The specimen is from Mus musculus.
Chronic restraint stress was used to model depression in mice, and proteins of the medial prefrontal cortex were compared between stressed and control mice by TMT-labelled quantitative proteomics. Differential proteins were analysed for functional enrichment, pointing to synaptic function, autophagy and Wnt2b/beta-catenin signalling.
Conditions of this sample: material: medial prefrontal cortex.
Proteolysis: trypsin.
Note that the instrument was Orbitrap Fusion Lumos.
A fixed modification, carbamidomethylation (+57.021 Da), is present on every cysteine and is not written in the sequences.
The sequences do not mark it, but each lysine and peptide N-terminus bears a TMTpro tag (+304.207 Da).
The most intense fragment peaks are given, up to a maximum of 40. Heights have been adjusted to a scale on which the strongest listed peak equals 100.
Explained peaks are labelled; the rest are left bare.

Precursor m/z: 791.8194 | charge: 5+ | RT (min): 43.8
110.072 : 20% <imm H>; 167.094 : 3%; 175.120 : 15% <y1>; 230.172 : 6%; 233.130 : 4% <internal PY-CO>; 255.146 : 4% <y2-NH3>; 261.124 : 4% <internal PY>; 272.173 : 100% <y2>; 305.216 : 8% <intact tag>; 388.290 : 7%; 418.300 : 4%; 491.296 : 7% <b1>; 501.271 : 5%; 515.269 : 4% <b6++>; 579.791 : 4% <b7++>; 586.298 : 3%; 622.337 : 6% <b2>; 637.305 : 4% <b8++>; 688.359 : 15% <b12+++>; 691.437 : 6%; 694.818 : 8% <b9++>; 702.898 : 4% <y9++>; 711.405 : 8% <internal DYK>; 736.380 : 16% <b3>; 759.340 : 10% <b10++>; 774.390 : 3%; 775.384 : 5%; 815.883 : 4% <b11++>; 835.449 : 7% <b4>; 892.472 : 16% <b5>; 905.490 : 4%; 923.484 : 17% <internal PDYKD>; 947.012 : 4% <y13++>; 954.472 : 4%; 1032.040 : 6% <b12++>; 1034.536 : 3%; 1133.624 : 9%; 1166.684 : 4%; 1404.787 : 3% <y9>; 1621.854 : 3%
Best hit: WMNVGHEDDELKPYVEPLPDYKDPR
Certainty: confident
Mass error: +4.1 ppm
Matched intensity: 81%
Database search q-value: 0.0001
Source protein: Serine/threonine-protein kinase MARK2 (Mark2, Q05512)
Protein positions: 303-327